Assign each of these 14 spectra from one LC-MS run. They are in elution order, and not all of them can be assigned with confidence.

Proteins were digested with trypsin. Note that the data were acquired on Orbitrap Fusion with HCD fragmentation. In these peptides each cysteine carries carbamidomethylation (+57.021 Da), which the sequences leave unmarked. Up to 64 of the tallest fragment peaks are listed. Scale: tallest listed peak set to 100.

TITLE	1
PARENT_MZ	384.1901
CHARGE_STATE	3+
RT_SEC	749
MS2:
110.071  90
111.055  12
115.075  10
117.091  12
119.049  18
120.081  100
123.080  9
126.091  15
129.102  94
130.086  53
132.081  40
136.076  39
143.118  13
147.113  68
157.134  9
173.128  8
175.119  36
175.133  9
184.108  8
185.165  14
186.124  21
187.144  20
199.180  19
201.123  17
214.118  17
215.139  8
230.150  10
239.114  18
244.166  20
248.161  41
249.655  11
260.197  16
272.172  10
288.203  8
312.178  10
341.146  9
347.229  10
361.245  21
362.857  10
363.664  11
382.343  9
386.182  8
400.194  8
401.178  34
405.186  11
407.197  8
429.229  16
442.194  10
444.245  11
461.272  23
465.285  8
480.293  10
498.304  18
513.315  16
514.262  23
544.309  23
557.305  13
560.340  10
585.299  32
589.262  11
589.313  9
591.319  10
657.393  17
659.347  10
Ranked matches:
1. M[Oxidation]GAETFHTLK (90%)
Elemental formula: C50H79N13O16S | Precursor mass error: -0.3 ppm | Measured neutral mass: 1149.548 Da | Order not shown by the fragments: M1-F6
Ions assigned:
* 110.07 = immonium H
* 120.08 = immonium F
* 129.10 = y1-H2O
* 130.09 = y1-NH3
* 147.11 = y1
* 249.66 = y4++
* 260.20 = y2
* 341.15 = b4-CH4SO
* 361.25 = y3
* 362.86 = precursor-CH4SO+++
* 386.18 = int. TFH
* 429.23 = y7-H2O++
* 442.19 = b5-CH4SO
* 480.29 = y4-H2O
* 498.30 = y4
* 589.26 = b6-CH4SO

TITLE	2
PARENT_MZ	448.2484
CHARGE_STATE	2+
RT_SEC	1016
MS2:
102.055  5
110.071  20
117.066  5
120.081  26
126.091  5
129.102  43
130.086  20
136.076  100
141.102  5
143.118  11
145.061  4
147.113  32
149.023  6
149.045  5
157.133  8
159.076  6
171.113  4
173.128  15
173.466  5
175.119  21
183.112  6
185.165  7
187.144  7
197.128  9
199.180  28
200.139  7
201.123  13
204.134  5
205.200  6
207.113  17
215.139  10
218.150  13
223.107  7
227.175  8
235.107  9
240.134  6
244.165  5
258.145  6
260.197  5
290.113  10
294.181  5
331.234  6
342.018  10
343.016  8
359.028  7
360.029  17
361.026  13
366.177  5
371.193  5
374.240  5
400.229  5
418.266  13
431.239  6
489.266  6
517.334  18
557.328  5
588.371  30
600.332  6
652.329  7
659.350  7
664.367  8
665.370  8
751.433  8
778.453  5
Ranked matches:
1. GSYAVSLAK (99%)
Elemental formula: C40H66N10O13 | Precursor mass error: +1.3 ppm | Measured neutral mass: 894.482 Da | Order not shown by the fragments: G1-S2
Ions assigned:
* 117.07 = a2
* 129.10 = y1-H2O
* 130.09 = y1-NH3
* 136.08 = immonium Y
* 145.06 = b2
* 147.11 = y1
* 200.14 = y2-H2O
* 201.12 = y2-NH3
* 218.15 = y2
* 240.13 = int. AVS-H2O
* 258.15 = int. AVS
* 290.11 = b3-H2O
* 331.23 = y3
* 418.27 = y4
* 517.33 = y5
* 588.37 = y6
* 751.43 = y7

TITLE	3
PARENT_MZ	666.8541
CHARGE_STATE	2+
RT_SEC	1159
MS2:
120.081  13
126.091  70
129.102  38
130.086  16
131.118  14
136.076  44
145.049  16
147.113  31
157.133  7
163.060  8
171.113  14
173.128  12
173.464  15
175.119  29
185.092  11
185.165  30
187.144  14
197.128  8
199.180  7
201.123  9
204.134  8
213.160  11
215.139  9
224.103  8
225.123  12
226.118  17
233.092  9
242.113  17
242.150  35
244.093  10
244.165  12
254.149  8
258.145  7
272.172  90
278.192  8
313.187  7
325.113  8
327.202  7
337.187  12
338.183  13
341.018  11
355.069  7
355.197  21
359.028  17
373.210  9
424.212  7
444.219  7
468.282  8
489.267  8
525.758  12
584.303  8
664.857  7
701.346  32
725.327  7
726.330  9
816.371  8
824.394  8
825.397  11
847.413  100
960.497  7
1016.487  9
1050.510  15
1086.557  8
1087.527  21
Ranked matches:
1. IGTTLPSGEATTGK (90%)
Elemental formula: C56H97N15O22 | Precursor mass error: +0.3 ppm | Measured neutral mass: 1331.694 Da | Order not shown by the fragments: I1-G2, P6-T12
Ions assigned:
* 129.10 = y1-H2O
* 130.09 = y1-NH3
* 147.11 = y1
* 171.11 = b2
* 204.13 = y2
* 224.10 = int. PSG-H2O
* 242.11 = int. PSG
* 244.17 = a3
* 254.15 = b3-H2O
* 355.20 = b4-H2O
* 373.21 = b4
* 424.21 = y9++
* 468.28 = b5-H2O
* 847.41 = y9
* 960.50 = y10

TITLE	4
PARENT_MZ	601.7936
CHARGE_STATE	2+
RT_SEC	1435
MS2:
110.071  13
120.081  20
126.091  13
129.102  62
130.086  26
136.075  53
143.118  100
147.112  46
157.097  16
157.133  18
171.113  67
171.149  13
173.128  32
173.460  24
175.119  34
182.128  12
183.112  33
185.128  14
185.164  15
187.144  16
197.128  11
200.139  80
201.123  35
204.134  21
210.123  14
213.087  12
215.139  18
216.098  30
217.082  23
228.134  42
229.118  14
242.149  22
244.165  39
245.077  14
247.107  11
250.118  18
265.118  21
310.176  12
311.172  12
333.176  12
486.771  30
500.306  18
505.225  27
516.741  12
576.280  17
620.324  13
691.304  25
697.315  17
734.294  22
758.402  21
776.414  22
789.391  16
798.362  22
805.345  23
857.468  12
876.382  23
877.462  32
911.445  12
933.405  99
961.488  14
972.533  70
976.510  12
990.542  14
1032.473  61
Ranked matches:
1. AVVGANWGDEGK (99%)
Elemental formula: C52H79N15O18 | Precursor mass error: -0.1 ppm | Measured neutral mass: 1201.573 Da | Order not shown by the fragments: A1-V2, G8-D9
Ions assigned:
* 129.10 = y1-H2O
* 130.09 = y1-NH3
* 143.12 = a2
* 147.11 = y1
* 171.11 = b2
* 204.13 = y2
* 228.13 = int. VGA
* 333.18 = y3
* 505.23 = y5
* 516.74 = y10++
* 691.30 = y6
* 805.35 = y7
* 876.38 = y8
* 933.41 = y9
* 1032.47 = y10

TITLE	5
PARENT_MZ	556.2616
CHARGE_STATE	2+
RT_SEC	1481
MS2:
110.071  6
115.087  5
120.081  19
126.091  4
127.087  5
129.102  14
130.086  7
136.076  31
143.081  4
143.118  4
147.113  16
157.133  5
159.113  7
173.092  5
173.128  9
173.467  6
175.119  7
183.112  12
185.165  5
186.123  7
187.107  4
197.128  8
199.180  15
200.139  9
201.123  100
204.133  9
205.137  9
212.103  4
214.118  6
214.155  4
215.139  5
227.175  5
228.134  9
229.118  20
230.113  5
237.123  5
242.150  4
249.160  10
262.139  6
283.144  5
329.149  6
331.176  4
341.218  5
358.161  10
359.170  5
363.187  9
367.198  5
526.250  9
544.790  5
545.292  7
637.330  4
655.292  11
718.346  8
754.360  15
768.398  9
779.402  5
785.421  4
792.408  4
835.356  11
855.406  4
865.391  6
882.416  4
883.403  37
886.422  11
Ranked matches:
1. DIEVEYTDK (99%)
Elemental formula: C48H74N10O20 | Precursor mass error: +0.5 ppm | Measured neutral mass: 1110.509 Da | Order not shown by the fragments: D1-I2
Ions assigned:
* 129.10 = y1-H2O
* 130.09 = y1-NH3
* 136.08 = immonium Y
* 147.11 = y1
* 201.12 = a2
* 229.12 = b2
* 262.14 = y2
* 358.16 = b3
* 363.19 = y3
* 526.25 = y4
* 655.29 = y5
* 754.36 = y6
* 865.39 = y7-H2O
* 883.40 = y7

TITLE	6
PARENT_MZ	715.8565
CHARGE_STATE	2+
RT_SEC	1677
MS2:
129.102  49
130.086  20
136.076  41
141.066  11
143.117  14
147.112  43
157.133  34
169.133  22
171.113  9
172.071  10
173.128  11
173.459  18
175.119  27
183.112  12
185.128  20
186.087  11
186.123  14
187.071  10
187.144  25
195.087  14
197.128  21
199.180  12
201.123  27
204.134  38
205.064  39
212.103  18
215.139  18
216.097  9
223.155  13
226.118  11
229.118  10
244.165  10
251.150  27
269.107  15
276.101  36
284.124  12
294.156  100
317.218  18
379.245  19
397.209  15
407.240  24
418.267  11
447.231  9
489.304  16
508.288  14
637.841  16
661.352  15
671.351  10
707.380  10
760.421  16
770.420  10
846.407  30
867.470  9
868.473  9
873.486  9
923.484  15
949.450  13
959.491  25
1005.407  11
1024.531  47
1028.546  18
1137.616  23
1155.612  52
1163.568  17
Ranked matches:
1. M[Oxidation]GAPVIGLNDSGGAR (90%)
Elemental formula: C58H99N19O21S | Precursor mass error: +0.1 ppm | Measured neutral mass: 1429.698 Da | Order not shown by the fragments: M1-G2, P4-V5, G7-D10, S11-A14
Ions assigned:
* 141.07 = b2-CH4SO
* 175.12 = y1
* 205.06 = b2
* 212.10 = b3-CH4SO
* 276.10 = b3
* 447.23 = y5
* 846.41 = y9
* 959.49 = y10
* 1155.61 = y12
Apparently also in the isolation window: VGHLTYVGDATLGK (2+, m/z 715.89): y1 147.11, y2 204.13, b3 294.16, y3 317.22, b4 407.24, y4 418.27, y5 489.30, b5 508.29, y7 661.35, b6 671.35, y8 760.42, b7 770.42, y9 923.48, y10 1024.53, y11 1137.62

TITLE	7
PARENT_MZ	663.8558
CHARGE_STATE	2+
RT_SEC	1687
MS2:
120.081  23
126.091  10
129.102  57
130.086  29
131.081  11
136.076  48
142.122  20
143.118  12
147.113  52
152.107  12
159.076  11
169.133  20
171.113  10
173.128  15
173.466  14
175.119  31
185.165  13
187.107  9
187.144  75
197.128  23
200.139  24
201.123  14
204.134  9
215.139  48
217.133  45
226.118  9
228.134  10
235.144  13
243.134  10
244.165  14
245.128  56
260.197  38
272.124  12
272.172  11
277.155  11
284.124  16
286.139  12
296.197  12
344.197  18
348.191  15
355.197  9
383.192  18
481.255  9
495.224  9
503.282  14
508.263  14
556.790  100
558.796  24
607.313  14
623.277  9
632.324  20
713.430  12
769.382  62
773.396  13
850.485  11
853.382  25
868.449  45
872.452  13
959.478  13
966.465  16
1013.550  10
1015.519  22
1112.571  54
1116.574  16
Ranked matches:
1. LTPFVHENELK (99%)
Elemental formula: C61H95N15O18 | Precursor mass error: -0.7 ppm | Measured neutral mass: 1325.697 Da | Order not shown by the fragments: N8-E9
Ions assigned:
* 120.08 = immonium F
* 129.10 = y1-H2O
* 130.09 = y1-NH3
* 147.11 = y1
* 187.14 = a2
* 197.13 = b2-H2O
* 215.14 = b2
* 217.13 = int. PF-CO
* 243.13 = int. EL
* 245.13 = int. PF
* 260.20 = y2
* 344.20 = int. PFV
* 481.26 = int. PFVH
* 503.28 = y4
* 508.26 = y8++
* 556.79 = y9++
* 607.31 = y10++
* 632.32 = y5
* 769.38 = y6
* 868.45 = y7
* 1015.52 = y8
* 1112.57 = y9

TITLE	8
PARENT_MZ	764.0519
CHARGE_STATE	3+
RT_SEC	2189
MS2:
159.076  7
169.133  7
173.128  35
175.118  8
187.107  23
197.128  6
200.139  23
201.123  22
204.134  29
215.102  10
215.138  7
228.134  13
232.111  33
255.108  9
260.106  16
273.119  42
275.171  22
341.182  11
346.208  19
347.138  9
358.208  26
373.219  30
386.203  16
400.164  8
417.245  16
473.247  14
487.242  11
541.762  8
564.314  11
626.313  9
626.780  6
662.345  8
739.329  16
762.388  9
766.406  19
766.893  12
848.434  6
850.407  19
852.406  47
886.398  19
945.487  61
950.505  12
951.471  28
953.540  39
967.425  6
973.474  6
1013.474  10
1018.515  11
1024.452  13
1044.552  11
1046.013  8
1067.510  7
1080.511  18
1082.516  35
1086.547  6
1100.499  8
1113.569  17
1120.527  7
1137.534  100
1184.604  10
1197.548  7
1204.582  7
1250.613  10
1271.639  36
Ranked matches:
1. TVGNSKPAAM[Oxidation]ICVPSGVTEVEK (90%)
Elemental formula: C96H164N26O34S2 | Precursor mass error: -0.3 ppm | Measured neutral mass: 2289.134 Da | Order not shown by the fragments: T1-V2, G3-M10, S15-K22
Ions assigned:
* 173.13 = a2
* 201.12 = b2
* 341.18 = int. VPSG
* 473.25 = y9++
* 487.24 = b10++
* 848.43 = y8
* 945.49 = y9
* 951.47 = y18-NH3++
* 973.47 = b10
* 1044.55 = y10
* 1204.58 = y11
Apparently also in the isolation window: TLHPDNM[Oxidation]AAGPASYGMTDTLGR (3+, m/z 764.68): y1 175.12, b2 215.14, y6 662.35, y8 850.41, b9 967.43, y9 1013.47, b10 1024.45, y10 1100.50

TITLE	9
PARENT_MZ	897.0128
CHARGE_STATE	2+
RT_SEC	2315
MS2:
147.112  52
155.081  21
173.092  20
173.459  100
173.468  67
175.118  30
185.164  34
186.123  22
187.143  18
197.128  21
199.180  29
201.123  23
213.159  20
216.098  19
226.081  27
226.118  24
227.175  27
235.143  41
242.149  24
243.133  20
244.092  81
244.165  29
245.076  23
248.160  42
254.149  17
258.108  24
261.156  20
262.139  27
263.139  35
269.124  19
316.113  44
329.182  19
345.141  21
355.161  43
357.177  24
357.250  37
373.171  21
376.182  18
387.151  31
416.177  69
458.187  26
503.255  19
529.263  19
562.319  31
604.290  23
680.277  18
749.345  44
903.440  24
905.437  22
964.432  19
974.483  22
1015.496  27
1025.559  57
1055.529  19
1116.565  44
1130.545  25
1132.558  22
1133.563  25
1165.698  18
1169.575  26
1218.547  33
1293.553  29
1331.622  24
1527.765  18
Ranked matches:
1. IVSGAEADIKPGNALPLK (60%)
Measured neutral mass: 1792.011 Da
Ions assigned:
* 147.11 = y1
* 185.16 = a2
* 213.16 = b2
* 357.25 = y3
* 1165.70 = y11

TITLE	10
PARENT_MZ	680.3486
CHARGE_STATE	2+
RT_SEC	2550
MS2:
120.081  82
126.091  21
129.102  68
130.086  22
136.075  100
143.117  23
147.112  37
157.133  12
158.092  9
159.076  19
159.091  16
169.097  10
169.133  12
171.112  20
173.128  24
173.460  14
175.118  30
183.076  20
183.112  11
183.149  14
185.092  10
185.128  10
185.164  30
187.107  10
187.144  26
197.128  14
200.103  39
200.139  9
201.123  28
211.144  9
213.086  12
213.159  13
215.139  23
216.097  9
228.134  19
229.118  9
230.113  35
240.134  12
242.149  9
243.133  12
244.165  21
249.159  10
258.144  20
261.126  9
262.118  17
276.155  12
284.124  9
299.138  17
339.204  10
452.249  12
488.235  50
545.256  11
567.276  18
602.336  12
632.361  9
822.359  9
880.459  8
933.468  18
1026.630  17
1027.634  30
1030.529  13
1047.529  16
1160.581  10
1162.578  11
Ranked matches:
1. AQLNFNALPDEK (99%)
Elemental formula: C60H94N16O20 | Precursor mass error: -0.3 ppm | Measured neutral mass: 1358.683 Da | Order not shown by the fragments: A1-Q2, L3-N4, F5-L8, P9-D10
Ions assigned:
* 120.08 = immonium F
* 129.10 = y1-H2O
* 130.09 = y1-NH3
* 147.11 = y1
* 183.08 = b2-NH3
* 200.10 = b2
* 258.14 = y2-H2O
* 276.16 = y2
* 488.24 = y4
* 933.47 = y8

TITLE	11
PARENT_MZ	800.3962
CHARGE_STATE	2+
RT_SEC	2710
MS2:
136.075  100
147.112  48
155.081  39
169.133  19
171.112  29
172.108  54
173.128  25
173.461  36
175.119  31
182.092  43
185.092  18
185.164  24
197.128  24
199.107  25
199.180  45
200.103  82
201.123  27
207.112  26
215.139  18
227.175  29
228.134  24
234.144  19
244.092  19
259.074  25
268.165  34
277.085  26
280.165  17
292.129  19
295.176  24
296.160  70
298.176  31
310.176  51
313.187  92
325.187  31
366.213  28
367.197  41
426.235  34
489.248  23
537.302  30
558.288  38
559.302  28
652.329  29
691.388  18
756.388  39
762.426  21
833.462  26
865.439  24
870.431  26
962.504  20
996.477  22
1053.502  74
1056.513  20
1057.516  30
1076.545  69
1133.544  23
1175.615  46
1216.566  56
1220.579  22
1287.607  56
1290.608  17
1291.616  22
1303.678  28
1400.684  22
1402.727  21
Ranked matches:
1. QAIAYGMNVDQVYK (99%)
Elemental formula: C71H110N18O22S | Precursor mass error: +1.0 ppm | Measured neutral mass: 1598.778 Da | Order not shown by the fragments: Q1-A2, N8-V9, Q11-V12
Ions assigned:
* 136.08 = immonium Y
* 147.11 = y1
* 172.11 = a2
* 182.09 = b2-H2O
* 200.10 = b2
* 228.13 = int. QV
* 244.09 = int. DQ
* 292.13 = int. AYG
* 295.18 = b3-H2O
* 296.16 = b3-NH3
* 310.18 = y2
* 313.19 = b3
* 366.21 = b4-H2O
* 367.20 = b4-NH3
* 537.30 = y4
* 652.33 = y5
* 865.44 = y7
* 996.48 = y8
* 1053.50 = y9
* 1216.57 = y10
* 1287.61 = y11
* 1290.61 = b12
* 1291.62 = b12 iso1
* 1400.68 = y12
Apparently also in the isolation window: TPVQVNEAAGFVVNR (2+, m/z 800.93): y1 175.12, b2 199.11, b3 298.18, b4 426.24, y6 691.39, y7 762.43, y8 833.46, y9 962.50, y10 1076.55, y11 1175.62, y12 1303.68

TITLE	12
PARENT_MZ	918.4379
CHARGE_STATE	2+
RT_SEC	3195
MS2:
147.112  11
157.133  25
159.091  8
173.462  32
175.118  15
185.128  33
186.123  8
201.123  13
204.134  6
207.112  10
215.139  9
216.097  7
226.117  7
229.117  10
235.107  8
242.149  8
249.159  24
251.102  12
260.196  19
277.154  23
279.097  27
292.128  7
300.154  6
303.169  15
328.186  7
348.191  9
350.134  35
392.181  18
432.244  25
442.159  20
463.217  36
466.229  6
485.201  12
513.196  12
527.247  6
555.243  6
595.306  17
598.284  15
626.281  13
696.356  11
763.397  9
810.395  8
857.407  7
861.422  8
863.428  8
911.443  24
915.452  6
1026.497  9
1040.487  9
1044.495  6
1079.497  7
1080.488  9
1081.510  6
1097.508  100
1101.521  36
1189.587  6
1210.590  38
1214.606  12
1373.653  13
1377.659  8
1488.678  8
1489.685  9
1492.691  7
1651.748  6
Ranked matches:
1. IAYDYLGETNTYGDLK (99%)
Elemental formula: C83H122N18O29 | Precursor mass error: -0.7 ppm | Measured neutral mass: 1834.861 Da | Order not shown by the fragments: I1-A2, G13-D14
Ions assigned:
* 147.11 = y1
* 157.13 = a2
* 185.13 = b2
* 201.12 = int. DL-CO
* 207.11 = int. AY-CO
* 216.10 = int. TN
* 229.12 = int. DL
* 235.11 = int. AY
* 249.16 = int. YL-CO
* 251.10 = int. YD-CO
* 260.20 = y2
* 277.15 = int. YL
* 279.10 = int. YD
* 300.15 = int. LGE
* 348.19 = b3
* 350.13 = int. AYD
* 392.18 = int. DYL
* 432.24 = y4
* 442.16 = int. YDY
* 463.22 = b4
* 513.20 = int. AYDY
* 555.24 = int. YDYL
* 595.31 = y5
* 598.28 = a5
* 626.28 = b5
* 696.36 = y6
* 810.40 = y7
* 911.44 = y8
* 1040.49 = y9
* 1079.50 = y10-H2O
* 1080.49 = y10-NH3
* 1097.51 = y10
* 1210.59 = y11
* 1373.65 = y12
* 1488.68 = y13
* 1489.69 = y13 iso1
* 1651.75 = y14

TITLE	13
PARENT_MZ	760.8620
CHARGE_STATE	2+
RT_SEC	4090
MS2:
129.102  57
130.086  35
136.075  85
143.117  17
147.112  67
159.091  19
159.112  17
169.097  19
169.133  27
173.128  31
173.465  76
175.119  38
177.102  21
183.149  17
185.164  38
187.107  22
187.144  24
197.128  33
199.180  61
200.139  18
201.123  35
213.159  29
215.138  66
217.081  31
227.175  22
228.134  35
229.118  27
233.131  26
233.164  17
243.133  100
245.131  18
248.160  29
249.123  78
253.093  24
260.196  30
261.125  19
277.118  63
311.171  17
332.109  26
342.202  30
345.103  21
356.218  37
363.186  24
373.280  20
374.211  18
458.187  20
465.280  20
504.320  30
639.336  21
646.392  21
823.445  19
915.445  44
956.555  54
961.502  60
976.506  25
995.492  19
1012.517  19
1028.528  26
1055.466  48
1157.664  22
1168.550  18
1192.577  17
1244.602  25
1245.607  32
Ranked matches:
1. FESELFEYIDTK (99%)
Elemental formula: C71H101N13O24 | Precursor mass error: +0.8 ppm | Measured neutral mass: 1519.709 Da | Order not shown by the fragments: F1-E2, S3-E4, F6-E7, Y8-I9
Ions assigned:
* 129.10 = y1-H2O
* 130.09 = y1-NH3
* 136.08 = immonium Y
* 147.11 = y1
* 248.16 = y2
* 249.12 = a2
* 277.12 = b2
* 363.19 = y3
* 639.34 = y5
* 915.45 = y7
* 1028.53 = y8
* 1244.60 = y10
* 1245.61 = y10 iso1

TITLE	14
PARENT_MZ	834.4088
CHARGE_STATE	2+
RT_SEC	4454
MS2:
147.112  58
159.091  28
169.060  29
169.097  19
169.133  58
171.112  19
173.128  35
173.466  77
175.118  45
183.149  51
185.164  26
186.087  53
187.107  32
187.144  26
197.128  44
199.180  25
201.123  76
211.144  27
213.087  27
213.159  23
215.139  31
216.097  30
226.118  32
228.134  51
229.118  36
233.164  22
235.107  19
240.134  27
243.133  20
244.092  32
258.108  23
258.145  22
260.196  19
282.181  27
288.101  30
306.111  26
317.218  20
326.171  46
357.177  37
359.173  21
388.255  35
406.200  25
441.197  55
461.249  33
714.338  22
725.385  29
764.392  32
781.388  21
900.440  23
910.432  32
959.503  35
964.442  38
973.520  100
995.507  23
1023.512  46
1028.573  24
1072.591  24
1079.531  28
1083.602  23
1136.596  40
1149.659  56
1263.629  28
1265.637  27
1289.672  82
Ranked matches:
1. GM[Oxidation]TVFDGLQEIWQK (90%)
Elemental formula: C75H114N18O23S | Precursor mass error: +0.3 ppm | Measured neutral mass: 1666.803 Da | Order not shown by the fragments: G1-T3, F5-I11, W12-Q13
Ions assigned:
* 147.11 = y1
* 159.09 = immonium W
* 258.15 = y2-NH3
* 288.10 = b3-H2O
* 306.11 = b3
* 461.25 = y3
* 1263.63 = y10